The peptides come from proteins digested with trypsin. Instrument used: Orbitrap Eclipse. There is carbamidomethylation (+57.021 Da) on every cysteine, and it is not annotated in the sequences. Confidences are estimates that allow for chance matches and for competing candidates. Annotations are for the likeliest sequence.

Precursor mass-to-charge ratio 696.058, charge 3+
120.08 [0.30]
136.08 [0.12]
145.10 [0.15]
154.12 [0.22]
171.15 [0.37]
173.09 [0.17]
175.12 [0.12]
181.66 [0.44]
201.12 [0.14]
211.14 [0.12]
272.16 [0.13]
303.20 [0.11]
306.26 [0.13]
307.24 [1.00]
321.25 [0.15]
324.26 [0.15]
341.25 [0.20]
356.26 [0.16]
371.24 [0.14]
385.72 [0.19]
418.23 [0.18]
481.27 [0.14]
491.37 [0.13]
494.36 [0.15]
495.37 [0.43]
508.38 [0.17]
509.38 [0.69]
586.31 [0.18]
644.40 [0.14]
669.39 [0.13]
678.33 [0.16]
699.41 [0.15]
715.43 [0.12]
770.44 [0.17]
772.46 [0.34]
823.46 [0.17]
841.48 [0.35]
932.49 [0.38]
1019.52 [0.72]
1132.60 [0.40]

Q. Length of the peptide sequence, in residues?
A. Its length is 22 residues.

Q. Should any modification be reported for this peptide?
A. None.

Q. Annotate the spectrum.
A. a2 (145.10), b2 (173.09), b3 (272.16), y3 (303.20), y4 (418.23), b7 (586.31), y6 (644.40), b8 (699.41), y7 (715.43), b9 (770.44), y8 (772.46), b10-H2O (823.46), b10 (841.48), y9 (932.49), y10 (1019.52), y11 (1132.60)

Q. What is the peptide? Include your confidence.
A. TAVATAALAAILSCGALIDGVK
Confidence: 0.99
Next best: n/a

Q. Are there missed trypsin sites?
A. The peptide contains none.

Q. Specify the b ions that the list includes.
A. b2, b3, b7, b8, b9 and b10.

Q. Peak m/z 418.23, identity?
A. m/z 418.23 is labelled y4, which refers to the last 4 residues (DGVK), charge 1+.

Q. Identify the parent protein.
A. Conserved hypothetical membrane protein (Rv1565c, O06625), residues 260 to 281.